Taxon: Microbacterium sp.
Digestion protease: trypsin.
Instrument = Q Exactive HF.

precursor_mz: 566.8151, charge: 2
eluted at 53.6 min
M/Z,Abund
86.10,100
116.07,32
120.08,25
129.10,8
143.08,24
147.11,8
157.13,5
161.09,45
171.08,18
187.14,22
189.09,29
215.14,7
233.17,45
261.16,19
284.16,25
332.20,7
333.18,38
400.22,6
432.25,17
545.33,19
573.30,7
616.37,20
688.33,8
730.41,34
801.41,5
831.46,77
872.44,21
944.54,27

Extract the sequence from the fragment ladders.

The precursor ion (m/z 566.8151, charge 2+) has a neutral mass of 1131.616 Da.

Beginning at water plus a proton (19.018), read the y ions from the C-terminus:
y1 147.11: +128.09 = K
y? 333.18: +186.07 = possibly W, or A + D, or E + G (order not shown)
y? 432.25: +99.07 = V
y? 545.33: +113.08 = L/I
y? 616.37: +71.04 = A
y? 730.41: +114.04 = N
y? 831.46: +101.05 = T
y? 944.54: +113.08 = L/I
From the final y ion to the full peptide (MH+): 188.08 = possibly S + T (order not shown)

What the steps support is {188.08}LTNALV{186.07}K; they leave the rest open. Each L may be isoleucine.

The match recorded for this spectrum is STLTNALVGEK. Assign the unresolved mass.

188.08 Da is ST, whose residues add up to 188.080.
186.07 Da is GE, whose residues add up to 186.064.
Total: 1131.614 Da calculated, 1131.616 Da from the precursor.

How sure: high, 99%
Fragment matches: y1 +K at 147.11, y3 +GE at 333.18, y4 +V at 432.25, y5 +L at 545.33, y6 +A at 616.37, y7 +N at 730.41, y8 +T at 831.46, y9 +L at 944.54, b2 +ST at 189.09, y1-H2O at 129.10, b2-H2O at 171.08, b3-H2O at 284.16, a2 at 161.09, internal TL-CO at 187.14, internal TL at 215.14, internal LTNA at 400.22, imm L/I at 86.10